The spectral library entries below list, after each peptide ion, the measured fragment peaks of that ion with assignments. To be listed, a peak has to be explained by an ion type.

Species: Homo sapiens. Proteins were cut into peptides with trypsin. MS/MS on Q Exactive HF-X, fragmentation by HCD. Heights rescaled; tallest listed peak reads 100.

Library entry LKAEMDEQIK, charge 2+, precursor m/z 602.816
84.081 → 13 <imm K-17>;
86.097 → 16 <imm L/I>;
101.072 → 2 <imm Q>;
129.102 → 100 <y1-18>;
130.086 → 5 <y1-17>;
147.113 → 10 <y1>;
225.159 → 3 <b2-17>;
242.186 → 10 <b2>;
260.196 → 3 <y2>;
313.222 → 2 <b3>;
388.252 → 2 <y3>;
517.296 → 4 <y4>;
546.273 → 12 <y9(2+)>;
763.364 → 5 <y6>;
892.404 → 6 <y7>;
945.436 → 2 <b8>;
946.418 → 3 <y8-17>;
963.443 → 28 <y8>
Reliability: 0.99

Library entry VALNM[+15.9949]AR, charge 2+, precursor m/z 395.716
72.081 → 55 <imm V>;
86.097 → 44 <imm L/I>;
112.087 → 12 <imm R-17>;
143.118 → 21 <a2>;
158.092 → 18 <y1-17>;
171.112 → 18 <b2>;
175.119 → 100 <y1>;
507.228 → 8 <y4>;
556.320 → 10 <y5-64>;
620.317 → 8 <y5>
Reliability: 0.95